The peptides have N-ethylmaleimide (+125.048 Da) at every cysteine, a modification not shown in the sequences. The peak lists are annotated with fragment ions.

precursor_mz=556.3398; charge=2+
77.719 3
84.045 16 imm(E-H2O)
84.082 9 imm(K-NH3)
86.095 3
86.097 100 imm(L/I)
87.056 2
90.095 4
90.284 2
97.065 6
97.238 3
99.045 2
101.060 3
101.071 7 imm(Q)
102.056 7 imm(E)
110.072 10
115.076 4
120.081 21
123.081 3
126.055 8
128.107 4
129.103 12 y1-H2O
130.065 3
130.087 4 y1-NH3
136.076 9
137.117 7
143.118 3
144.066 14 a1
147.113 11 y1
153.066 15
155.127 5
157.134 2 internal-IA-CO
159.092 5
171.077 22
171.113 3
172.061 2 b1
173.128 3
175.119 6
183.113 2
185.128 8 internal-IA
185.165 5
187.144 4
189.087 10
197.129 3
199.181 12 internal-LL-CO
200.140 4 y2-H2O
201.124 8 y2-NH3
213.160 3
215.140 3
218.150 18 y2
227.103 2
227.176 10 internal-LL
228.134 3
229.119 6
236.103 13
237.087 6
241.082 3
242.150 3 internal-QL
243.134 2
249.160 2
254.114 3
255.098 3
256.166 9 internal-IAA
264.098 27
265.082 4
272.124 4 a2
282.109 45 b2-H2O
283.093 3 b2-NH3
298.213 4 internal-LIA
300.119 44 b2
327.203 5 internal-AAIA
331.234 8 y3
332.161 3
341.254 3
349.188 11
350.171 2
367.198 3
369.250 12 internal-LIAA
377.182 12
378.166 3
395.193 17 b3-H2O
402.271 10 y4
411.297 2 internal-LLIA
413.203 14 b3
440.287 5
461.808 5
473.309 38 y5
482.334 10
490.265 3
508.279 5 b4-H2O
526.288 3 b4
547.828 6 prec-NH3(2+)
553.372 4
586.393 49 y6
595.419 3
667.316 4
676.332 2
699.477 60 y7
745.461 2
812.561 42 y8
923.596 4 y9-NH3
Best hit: [Acetyl]-EQLLIAAIAK
Posterior probability: 85%
Not ruled out: none
Formula: C51H90N12O15
Calculated monoisotopic mass: 1110.6649 Da
Mass error: +0.2 ppm
Share of listed intensity explained: 65%
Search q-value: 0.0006
Source protein: T-complex protein 1 subunit eta (CCT7, Q9VHL2)
Species: Drosophila melanogaster
Precursor neutral mass: 1110.665 Da

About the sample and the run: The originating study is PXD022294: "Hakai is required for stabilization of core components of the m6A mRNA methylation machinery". Sample origin: Drosophila melanogaster. Experimental condition: strain: S2R+; material: cells; silac mix: Hakai knockdown (heavy) vs lacZ control knockdown (light), forward. Protease used: trypsin. Spectra from Q Exactive Plus, fragmentation method HCD.